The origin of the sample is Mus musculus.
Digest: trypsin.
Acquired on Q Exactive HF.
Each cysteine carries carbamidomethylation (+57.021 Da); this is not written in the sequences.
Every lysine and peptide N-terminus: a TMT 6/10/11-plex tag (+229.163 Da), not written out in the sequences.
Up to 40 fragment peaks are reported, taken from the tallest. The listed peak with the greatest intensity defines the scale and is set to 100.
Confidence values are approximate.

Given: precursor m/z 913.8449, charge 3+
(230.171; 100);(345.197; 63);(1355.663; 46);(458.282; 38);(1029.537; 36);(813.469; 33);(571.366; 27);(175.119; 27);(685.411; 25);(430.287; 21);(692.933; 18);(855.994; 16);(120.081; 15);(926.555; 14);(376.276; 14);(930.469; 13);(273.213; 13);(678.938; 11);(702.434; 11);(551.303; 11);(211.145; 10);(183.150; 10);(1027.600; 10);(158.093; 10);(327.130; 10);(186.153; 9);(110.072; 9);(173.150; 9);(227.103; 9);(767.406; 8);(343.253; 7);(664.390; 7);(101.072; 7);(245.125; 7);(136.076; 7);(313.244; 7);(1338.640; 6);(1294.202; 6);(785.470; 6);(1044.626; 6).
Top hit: DILNQITKPNDVYSFSLASR
Probability correct: 99%
Mods: only the fixed ones
Molecular formula: C117[13C]8H201N29[15N]2O37
Matched intensity: 79%
Bonds covered: 12 of 19
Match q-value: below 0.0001
Order not fixed by the main ion series: P9-D11, S14-S19
Labelled peaks: 101.072 -> immonium Q; 120.081 -> immonium F; 136.076 -> immonium Y; 158.093 -> y1-17; 175.119 -> y1; 230.171 -> intact tag; 245.125 -> y2-17; 327.130 -> int(PND); 345.197 -> b1; 430.287 -> a2; 458.282 -> b2; 571.366 -> b3; 685.411 -> b4; 692.933 -> b8^2; 767.406 -> y7; 785.470 -> a5; 813.469 -> b5; 855.994 -> b11^2; 926.555 -> b6; 930.469 -> y8; 1027.600 -> b7; 1029.537 -> y9; 1338.640 -> y12-17; 1355.663 -> y12